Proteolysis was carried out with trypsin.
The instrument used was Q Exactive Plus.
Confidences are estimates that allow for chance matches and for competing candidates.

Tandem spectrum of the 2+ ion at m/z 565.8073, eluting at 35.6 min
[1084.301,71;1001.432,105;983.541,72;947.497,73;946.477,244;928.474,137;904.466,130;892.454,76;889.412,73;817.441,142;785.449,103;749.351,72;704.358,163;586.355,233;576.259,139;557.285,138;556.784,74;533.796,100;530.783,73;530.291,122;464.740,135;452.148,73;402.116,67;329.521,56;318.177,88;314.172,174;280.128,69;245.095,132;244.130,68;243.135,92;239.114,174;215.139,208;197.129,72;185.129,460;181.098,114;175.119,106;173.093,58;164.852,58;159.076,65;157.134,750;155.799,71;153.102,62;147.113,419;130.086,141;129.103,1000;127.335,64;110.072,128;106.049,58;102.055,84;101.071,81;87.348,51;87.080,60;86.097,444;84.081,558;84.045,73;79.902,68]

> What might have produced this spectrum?
ALELKEEGNK 99%

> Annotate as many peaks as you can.
147.11 y1, 318.18 y3, 576.26 y5, 704.36 y6, 817.44 y7, 946.48 y8, 530.29 y9++, 185.13 b2, 314.17 b3, 129.10 y1-H2O, 130.09 y1-NH3, 244.13 y2-NH3, 928.47 y8-H2O, 464.74 y8-H2O++, 157.13 a2, 215.14 internal-LE-CO, 243.14 internal-LE, 84.05 E-H2O immonium, 84.08 K-NH3 immonium, 86.10 L/I immonium, 102.06 E immonium

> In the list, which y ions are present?
y1, y3, y5, y6, y7, y8 and y9.